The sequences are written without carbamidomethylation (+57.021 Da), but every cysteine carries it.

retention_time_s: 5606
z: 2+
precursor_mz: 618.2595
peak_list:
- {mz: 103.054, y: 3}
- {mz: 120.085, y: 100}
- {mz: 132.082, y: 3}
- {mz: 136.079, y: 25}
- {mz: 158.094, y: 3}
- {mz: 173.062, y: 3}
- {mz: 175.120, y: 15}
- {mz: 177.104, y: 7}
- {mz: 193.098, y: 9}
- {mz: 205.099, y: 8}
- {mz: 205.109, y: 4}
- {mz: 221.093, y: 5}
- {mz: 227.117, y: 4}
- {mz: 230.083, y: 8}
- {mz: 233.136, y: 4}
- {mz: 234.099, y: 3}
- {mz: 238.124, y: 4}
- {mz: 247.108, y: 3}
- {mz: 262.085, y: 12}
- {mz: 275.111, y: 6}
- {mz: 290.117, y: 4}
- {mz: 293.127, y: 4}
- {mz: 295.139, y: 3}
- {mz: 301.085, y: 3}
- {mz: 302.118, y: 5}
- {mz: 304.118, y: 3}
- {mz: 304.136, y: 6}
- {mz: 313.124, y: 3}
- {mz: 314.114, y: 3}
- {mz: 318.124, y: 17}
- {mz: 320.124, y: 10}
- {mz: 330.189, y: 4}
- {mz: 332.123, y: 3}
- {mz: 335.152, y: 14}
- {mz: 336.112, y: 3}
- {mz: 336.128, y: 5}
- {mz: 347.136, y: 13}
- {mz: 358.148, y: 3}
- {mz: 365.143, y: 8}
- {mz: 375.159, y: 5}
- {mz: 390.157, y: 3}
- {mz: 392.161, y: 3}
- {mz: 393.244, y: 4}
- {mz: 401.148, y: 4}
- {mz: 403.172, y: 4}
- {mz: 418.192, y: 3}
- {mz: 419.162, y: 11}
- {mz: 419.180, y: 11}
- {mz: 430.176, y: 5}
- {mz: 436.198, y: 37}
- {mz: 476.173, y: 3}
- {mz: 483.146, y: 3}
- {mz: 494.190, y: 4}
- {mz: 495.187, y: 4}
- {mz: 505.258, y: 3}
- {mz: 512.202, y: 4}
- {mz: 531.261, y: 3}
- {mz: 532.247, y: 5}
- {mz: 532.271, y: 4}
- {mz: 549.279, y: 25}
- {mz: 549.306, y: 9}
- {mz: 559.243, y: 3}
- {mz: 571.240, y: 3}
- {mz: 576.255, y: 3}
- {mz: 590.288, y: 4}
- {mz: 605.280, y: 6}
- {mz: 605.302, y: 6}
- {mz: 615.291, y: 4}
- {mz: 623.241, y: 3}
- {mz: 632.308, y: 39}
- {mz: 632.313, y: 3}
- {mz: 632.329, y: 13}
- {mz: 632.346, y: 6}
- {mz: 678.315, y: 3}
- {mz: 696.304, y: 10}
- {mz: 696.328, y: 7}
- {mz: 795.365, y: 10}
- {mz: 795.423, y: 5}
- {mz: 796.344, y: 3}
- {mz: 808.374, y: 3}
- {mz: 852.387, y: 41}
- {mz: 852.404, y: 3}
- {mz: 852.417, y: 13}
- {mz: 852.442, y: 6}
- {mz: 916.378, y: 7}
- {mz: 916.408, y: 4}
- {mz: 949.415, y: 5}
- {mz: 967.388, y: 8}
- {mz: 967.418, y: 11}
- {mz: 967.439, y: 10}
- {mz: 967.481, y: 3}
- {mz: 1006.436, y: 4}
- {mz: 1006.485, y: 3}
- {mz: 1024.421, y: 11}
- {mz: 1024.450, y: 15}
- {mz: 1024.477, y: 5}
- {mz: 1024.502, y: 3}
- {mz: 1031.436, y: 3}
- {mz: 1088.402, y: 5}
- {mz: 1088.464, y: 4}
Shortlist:
#1 FGDGYM(+15.99)ITCR (confidence 99%)
Elemental formula: C52H78N14O17S2; Cleavages seen: 8 of 9; Observed mass: 1234.504 Da; Order not shown by the fragments: G4-Y5
Fragment assignments:
- y3, 436.20
- y4, 549.28
- imm(Y), 136.08
- y2-NH3, 318.12
- y1, 175.12
- y2, 335.15
- y3-NH3, 419.18
- y8-CH4SO, 967.44
- b3, 320.12
- b2, 205.10
- a2, 177.10
- y5, 696.33
- b3-H2O, 302.12
- y9, 1088.46
- y7, 916.41
- y3-H2O, 418.19
- y8, 1031.44
- y5-H2O, 678.32
- y1-NH3, 158.09
- y7-CH4SO, 852.40

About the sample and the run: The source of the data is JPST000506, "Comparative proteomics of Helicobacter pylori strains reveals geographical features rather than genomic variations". Conditions of this sample: organism: Helicobacter pylori. The peptides result from digestion with trypsin.